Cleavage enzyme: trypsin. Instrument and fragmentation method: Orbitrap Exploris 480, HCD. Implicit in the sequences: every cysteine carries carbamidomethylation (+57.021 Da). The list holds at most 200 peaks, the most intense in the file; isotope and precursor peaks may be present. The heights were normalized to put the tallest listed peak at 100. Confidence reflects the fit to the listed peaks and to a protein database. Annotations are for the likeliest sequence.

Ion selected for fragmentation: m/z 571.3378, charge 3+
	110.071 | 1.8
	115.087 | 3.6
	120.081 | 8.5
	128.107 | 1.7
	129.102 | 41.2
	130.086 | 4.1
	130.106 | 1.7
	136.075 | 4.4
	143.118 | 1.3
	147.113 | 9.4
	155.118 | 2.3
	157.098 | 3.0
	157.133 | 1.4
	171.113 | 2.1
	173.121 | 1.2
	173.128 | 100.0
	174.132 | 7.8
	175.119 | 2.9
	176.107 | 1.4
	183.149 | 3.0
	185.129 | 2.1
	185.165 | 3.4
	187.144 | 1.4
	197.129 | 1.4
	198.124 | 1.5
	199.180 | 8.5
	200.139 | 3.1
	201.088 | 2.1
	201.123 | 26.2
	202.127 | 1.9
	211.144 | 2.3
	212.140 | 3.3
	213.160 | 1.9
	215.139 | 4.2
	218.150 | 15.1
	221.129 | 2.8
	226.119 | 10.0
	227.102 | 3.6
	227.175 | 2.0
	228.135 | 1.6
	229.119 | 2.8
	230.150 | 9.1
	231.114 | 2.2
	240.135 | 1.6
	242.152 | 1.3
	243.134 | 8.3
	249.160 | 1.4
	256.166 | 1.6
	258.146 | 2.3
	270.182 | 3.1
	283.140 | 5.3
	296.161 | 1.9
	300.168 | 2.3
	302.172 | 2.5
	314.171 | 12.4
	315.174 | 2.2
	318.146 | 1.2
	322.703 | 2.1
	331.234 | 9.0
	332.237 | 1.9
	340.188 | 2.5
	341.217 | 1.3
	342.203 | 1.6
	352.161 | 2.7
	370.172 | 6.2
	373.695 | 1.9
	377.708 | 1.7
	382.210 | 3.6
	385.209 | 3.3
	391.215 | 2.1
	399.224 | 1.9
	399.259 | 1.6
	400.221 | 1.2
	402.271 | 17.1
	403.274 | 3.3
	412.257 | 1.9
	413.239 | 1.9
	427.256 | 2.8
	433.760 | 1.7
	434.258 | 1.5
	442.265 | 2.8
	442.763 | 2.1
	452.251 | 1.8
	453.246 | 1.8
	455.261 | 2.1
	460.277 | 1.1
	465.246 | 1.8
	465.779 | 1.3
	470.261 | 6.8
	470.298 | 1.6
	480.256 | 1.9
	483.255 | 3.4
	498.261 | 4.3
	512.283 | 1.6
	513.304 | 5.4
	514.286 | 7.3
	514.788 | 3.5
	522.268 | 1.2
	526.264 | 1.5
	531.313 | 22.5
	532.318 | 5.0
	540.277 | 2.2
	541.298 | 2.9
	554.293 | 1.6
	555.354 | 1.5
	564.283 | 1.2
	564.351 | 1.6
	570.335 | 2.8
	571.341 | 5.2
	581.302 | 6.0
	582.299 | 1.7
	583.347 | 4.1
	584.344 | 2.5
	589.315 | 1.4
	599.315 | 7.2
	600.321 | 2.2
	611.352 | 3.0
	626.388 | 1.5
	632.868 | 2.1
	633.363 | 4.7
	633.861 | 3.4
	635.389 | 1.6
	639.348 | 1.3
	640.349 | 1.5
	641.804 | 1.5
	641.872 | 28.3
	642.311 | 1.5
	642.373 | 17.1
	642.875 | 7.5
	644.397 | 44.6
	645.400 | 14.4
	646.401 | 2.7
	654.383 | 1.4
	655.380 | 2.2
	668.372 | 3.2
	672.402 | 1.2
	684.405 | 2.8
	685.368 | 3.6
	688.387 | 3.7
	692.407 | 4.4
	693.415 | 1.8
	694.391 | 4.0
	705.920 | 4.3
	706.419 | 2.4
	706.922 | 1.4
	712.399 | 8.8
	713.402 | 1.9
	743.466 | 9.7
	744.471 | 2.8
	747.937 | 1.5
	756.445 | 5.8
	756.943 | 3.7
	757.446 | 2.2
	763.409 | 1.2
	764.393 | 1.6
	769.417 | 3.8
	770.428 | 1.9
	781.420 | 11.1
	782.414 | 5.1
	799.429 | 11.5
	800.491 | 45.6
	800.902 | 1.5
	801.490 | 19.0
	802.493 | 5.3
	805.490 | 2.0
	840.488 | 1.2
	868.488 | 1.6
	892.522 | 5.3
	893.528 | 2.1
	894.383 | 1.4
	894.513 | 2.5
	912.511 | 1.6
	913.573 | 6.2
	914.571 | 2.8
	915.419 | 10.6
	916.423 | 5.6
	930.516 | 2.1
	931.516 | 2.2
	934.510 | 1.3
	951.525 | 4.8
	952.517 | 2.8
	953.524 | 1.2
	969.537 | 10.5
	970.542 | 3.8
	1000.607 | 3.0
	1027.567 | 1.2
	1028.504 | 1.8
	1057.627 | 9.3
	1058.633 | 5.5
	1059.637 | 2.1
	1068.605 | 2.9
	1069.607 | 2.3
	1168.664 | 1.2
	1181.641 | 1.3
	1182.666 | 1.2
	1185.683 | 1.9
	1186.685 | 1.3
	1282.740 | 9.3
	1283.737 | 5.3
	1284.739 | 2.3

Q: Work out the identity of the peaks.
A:
  147.113 y1
  218.150 y2
  331.234 y3
  402.271 y4
  531.313 y5
  644.397 y6
  322.703 y6^2
  743.466 y7
  800.491 y8
  913.573 y9
  1000.607 y10
  1057.627 y11
  1185.683 y12
  1282.740 y13
  641.872 y13^2
  705.920 y14^2
  756.445 y15^2
  201.123 b2
  302.172 b3
  655.380 b6
  712.399 b7
  799.429 b8
  400.221 b8^2
  912.511 b9
  969.537 b10
  1068.605 b11
  747.937 b15^2
  129.102 y1-H2O
  130.086 y1-NH3
  200.139 y2-H2O
  513.304 y5-H2O
  514.286 y5-NH3
  626.388 y6-H2O
  1168.664 y12-NH3
  632.868 y13-H2O^2
  633.363 y13-NH3^2
  412.257 b4-H2O
  413.239 b4-NH3
  694.391 b7-H2O
  781.420 b8-H2O
  391.215 b8-H2O^2
  894.513 b9-H2O
  951.525 b10-H2O
  952.517 b10-NH3
  173.128 a2
  684.405 a7
  571.341 p^3
  143.118 int. LG-CO
  157.098 int. GV
  157.133 int. AL-CO
  171.113 int. LG
  185.129 int. AL
  185.165 int. VL-CO
  187.144 int. LT-CO
  197.129 int. LT-H2O
  198.124 int. PQ-CO
  201.088 int. EA
  212.140 int. TK-H2O
  213.160 int. VL
  215.139 int. LT
  226.119 int. PQ
  230.150 int. TK
  240.135 int. GSL-H2O
  243.134 int. LE
  256.166 int. ALA
  258.146 int. GSL
  270.182 int. LGV
  283.140 int. PQG
  296.161 int. LEA-H2O
  314.171 int. LEA
  342.203 int. VLE
  370.172 int. PQGS
  385.209 int. EALA
  399.224 int. GVLE
  427.256 int. LEAL
  455.261 int. TKPQ
  483.255 int. PQGSL
  540.277 int. PQGSLG
  130.106 y1-H2O 13C
  174.132 a2 13C
  202.127 b2 13C
  315.174 int. LEA 13C
  332.237 y3 13C
  403.274 y4 13C
  532.318 y5 13C
  633.861 y13-NH3^2 13C
  642.373 y13^2 13C
  642.875 y13^2 13C2
  645.400 y6 13C
  646.401 y6 13C2
  706.419 y14^2 13C
  706.922 y14^2 13C2
  713.402 b7 13C
  744.471 y7 13C
  756.943 y15^2 13C
  757.446 y15^2 13C2
  801.490 y8 13C
  802.493 y8 13C2
  914.571 y9 13C
  953.524 b10-NH3 13C
  970.542 b10 13C
  1058.633 y11 13C
  1059.637 y11 13C2
  1069.607 b11 13C
  1186.685 y12 13C
  1283.737 y13 13C
  1284.739 y13 13C2

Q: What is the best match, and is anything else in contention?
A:
1. SLTKPQGSLGVLEALAK - secure, 99%